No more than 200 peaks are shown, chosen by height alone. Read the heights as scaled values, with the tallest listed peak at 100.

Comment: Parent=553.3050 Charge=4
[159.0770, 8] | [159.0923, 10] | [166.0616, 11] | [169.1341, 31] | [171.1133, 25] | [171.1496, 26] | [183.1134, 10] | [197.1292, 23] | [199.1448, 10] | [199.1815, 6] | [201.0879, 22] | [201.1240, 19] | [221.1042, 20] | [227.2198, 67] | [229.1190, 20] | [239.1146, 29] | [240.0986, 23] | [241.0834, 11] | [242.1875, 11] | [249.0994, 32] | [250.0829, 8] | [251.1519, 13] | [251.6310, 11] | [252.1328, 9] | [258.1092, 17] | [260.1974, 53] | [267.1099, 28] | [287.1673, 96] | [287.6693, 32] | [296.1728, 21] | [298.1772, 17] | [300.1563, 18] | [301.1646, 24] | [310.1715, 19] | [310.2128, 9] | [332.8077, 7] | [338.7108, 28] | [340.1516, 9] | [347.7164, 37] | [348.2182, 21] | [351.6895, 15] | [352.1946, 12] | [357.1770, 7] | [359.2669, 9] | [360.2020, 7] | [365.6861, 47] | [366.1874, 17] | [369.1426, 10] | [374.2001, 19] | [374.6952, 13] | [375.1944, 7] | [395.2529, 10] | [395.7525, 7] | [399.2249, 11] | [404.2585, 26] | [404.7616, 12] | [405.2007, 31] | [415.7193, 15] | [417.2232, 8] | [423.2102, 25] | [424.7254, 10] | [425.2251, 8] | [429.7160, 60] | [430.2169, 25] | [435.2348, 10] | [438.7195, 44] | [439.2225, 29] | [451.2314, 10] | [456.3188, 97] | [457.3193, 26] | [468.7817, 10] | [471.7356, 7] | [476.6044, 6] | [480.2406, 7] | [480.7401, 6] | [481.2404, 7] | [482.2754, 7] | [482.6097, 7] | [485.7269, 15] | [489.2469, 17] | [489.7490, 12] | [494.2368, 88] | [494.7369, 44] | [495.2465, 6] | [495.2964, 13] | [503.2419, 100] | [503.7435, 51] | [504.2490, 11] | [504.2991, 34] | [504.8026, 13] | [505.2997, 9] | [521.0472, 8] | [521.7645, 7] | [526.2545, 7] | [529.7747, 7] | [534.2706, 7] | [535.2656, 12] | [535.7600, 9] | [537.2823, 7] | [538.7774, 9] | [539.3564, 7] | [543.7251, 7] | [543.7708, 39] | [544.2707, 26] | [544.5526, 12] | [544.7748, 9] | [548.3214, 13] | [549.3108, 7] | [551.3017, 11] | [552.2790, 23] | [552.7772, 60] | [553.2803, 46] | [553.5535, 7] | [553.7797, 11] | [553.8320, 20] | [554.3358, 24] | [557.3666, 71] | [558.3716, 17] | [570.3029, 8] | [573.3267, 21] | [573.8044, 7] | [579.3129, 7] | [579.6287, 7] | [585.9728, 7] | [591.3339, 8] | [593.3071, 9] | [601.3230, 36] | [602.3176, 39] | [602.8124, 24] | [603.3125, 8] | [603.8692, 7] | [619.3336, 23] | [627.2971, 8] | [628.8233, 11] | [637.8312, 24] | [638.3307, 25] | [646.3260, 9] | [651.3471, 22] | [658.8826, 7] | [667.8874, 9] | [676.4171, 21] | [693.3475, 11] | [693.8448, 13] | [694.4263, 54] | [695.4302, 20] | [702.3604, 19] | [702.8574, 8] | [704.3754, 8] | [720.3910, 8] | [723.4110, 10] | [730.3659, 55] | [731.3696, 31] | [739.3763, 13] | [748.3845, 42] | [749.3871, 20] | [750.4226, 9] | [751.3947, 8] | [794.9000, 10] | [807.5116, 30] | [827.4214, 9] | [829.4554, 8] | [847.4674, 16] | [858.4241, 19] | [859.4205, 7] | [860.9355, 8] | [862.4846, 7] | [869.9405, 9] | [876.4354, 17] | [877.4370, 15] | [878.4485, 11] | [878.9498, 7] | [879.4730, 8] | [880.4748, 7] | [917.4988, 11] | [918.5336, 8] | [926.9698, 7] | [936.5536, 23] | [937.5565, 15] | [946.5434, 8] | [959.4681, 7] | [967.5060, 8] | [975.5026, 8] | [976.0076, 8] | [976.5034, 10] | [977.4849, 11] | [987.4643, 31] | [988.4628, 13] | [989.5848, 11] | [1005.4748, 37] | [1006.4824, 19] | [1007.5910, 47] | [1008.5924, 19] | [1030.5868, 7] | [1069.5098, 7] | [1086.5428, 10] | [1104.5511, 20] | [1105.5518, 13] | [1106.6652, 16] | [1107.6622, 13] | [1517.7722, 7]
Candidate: EHRPVEQEVVAEIHTPVLK (99%)
Modified residues: none
Formula: C98H160N28O30
Monoisotopic mass: 2209.1855 Da
Share of listed intensity explained: 69%
Backbone bonds with an ion: 16 of 18
Protein match: A kinase (PRKA) anchor protein 1b isoform X1 (akap1b, A0AC58HB09)
Position in protein: 81-99
Precursor neutral mass: 2209.191 Da
Peaks accounted for: 169.13 [int. PV-CO]; 171.11 [int. VA]; 171.15 [int. VV-CO]; 197.13 [int. PV]; 199.14 [int. VV]; 201.09 [int. AE]; 201.12 [int. VE-CO]; 229.12 [int. VE]; 239.11 [a2]; 240.10 [int. EQ-H2O]; 242.19 [y2-H2O]; 249.10 [b2-H2O]; 251.15 [int. IH]; 251.63 [b4-H2O(2+)]; 258.11 [int. EQ]; 260.20 [y2]; 267.11 [b2]; 298.18 [int. TPV]; 300.16 [int. VAE]; 301.16 [b5-H2O(2+)]; 310.17 [b5(2+)]; 310.21 [int. PVL]; 338.71 [y6-H2O(2+)]; 347.72 [y6(2+)]; 348.22 [y6(2+) iso1]; 357.18 [int. VEQ]; 359.27 [y3]; 365.69 [b6-H2O(2+)]; 366.19 [b6-H2O(2+) iso1]; 374.70 [b6(2+)]; 375.19 [b6(2+) iso1]; 395.25 [y7-H2O(2+)]; 395.75 [y7-H2O(2+) iso1]; 399.22 [int. EVVA]; 404.26 [y7(2+)]; 404.76 [y7(2+) iso1]; 405.20 [b3-H2O]; 423.21 [b3]; 429.72 [b7-H2O(2+)]; 430.22 [b7-H2O(2+) iso1]; 435.23 [int. HTPV]; 438.72 [b7(2+)]; 439.22 [b7(2+) iso1]; 451.23 [int. AEIH]; 456.32 [y4]; 457.32 [y4 iso1]; 468.78 [y8(2+)]; 481.24 [int. EIHT]; 482.28 [int. RPVE]; 494.24 [b8-H2O(2+)]; 494.74 [b8-H2O(2+) iso1]; 495.30 [y9-H2O(2+)]; 503.24 [b8(2+)]; 503.74 [b8(2+) iso1]; 504.25 [b8(2+) iso2]; 504.30 [y9(2+)]; 504.80 [y9(2+) iso1]; 505.30 [y9(2+) iso2]; 521.05 [y18(4+)]; 539.36 [y5-H2O]; 543.77 [b9-H2O(2+)]; 544.27 [b9-H2O(2+) iso1]; 544.77 [b9-H2O(2+) iso2]; 557.37 [y5]; 558.37 [y5 iso1]; 591.33 [a5]; 593.31 [b10-H2O(2+)]; 601.32 [b5-H2O]; 602.32 [b10(2+)]; 619.33 [b5]; 628.82 [b11-H2O(2+)]; 637.83 [b11(2+)]; 638.33 [b11(2+) iso1]; 658.88 [y12-H2O(2+)]; 667.89 [y12(2+)]; 676.42 [y6-H2O]; 693.35 [b12-H2O(2+)]; 693.84 [b12-NH3(2+)]; 694.43 [y6]; 695.43 [y6 iso1]; 702.36 [b12(2+)]; 702.86 [b12(2+) iso1]; 723.41 [y13-NH3(2+)]; 730.37 [b6-H2O]; 731.37 [b6-H2O iso1]; 748.38 [b6]; 749.39 [b6 iso1]; 807.51 [y7]; 827.42 [b14(2+)]; 858.42 [b7-H2O]; 859.42 [b7-H2O iso1]; 876.44 [b7]; 877.44 [b7 iso1]; 918.53 [y8-H2O]; 936.55 [y8]; 937.56 [y8 iso1]; 967.51 [b17-NH3(2+)]; 977.48 [a8]; 987.46 [b8-H2O]; 988.46 [b8-H2O iso1]; 989.58 [y9-H2O]; 1005.47 [b8]; 1006.48 [b8 iso1]; 1007.59 [y9]; 1008.59 [y9 iso1]; 1086.54 [b9-H2O]; 1104.55 [b9]; 1105.55 [b9 iso1]; 1106.67 [y10]; 1107.66 [y10 iso1]

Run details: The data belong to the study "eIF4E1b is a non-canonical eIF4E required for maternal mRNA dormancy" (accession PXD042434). Derived from Danio rerio. The protease used was trypsin. Ion dissociation was performed by HCD.